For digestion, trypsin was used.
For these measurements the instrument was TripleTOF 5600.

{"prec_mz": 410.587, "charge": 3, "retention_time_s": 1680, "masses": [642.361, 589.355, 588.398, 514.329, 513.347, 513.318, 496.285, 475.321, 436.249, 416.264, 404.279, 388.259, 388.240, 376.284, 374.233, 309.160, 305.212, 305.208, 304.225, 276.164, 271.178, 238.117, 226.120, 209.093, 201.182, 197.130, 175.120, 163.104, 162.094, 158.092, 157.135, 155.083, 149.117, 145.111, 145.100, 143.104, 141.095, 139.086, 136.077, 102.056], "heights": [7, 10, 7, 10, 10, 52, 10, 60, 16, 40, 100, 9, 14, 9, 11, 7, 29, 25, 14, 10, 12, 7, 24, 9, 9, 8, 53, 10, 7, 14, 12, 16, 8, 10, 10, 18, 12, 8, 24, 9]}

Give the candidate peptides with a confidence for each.
[iTRAQ8plex]-VAIEPGALR
Probability correct: 0.99

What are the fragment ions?
102.06 → immonium E
155.08 → internal-PG
158.09 → y1-NH3+
175.12 → y1+
226.12 → internal-PGA
271.18 → y2-NH3+
276.16 → y8+++
305.21 → whole tag
376.28 → a1+
404.28 → b1+
416.26 → y4+
475.32 → b2+
513.32 → y5+
642.36 → y6+